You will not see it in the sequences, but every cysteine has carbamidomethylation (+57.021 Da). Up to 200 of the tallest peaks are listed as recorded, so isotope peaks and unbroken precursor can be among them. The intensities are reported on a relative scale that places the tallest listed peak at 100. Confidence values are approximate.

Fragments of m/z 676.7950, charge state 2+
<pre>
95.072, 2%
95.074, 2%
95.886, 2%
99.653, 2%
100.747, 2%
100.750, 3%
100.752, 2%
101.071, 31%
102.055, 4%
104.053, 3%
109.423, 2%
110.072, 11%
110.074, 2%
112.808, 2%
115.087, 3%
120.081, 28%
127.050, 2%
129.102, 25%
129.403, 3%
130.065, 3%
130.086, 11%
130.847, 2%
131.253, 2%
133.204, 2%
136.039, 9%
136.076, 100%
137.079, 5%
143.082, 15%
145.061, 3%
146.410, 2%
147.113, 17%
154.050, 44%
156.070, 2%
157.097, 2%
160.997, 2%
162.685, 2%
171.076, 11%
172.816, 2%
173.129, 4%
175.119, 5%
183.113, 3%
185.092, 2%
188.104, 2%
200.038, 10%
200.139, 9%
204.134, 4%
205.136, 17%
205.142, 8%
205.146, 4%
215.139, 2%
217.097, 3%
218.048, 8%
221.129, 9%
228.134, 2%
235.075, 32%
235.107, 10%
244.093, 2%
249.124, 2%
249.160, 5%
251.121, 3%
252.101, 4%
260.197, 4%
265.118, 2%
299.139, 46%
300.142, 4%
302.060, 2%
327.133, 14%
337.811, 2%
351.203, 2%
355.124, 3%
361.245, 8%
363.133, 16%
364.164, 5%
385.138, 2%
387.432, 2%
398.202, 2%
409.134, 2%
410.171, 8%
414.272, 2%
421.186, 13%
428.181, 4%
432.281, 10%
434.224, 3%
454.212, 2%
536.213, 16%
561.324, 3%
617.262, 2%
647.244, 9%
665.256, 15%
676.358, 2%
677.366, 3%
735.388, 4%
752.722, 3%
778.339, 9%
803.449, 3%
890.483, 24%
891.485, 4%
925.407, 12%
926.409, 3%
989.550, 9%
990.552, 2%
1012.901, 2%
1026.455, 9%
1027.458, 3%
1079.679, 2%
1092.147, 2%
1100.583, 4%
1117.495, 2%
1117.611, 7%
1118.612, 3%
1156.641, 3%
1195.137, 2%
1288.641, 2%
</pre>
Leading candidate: YYTFIEN[+0.9840]GCGK
Match confidence: 0.99
Mods: deamidation on N7; Formula: C61H85N13O20S; Calculated mass: 1351.5755 Da; Precursor mass error: -0.0 ppm; Backbone bonds with an ion: 9 of 10; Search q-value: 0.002; Order not shown by the fragments: none
Annotated peaks:
- 102.055: imm E
- 120.081: imm F
- 129.102: y1-H2O
- 130.086: y1-NH3
- 136.076: imm Y
- 137.079: imm Y iso1
- 147.113: y1
- 204.134: y2
- 299.139: a2
- 300.142: a2 iso1
- 327.133: b2
- 364.164: y3
- 410.171: b3-H2O
- 421.186: y4
- 428.181: b3
- 536.213: y5
- 647.244: y6-H2O
- 665.256: y6
- 778.339: y7
- 925.407: y8
- 926.409: y8 iso1
- 1026.455: y9
- 1027.458: y9 iso1

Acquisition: The digesting enzyme was trypsin. Tandem mass spectra were obtained on Q Exactive.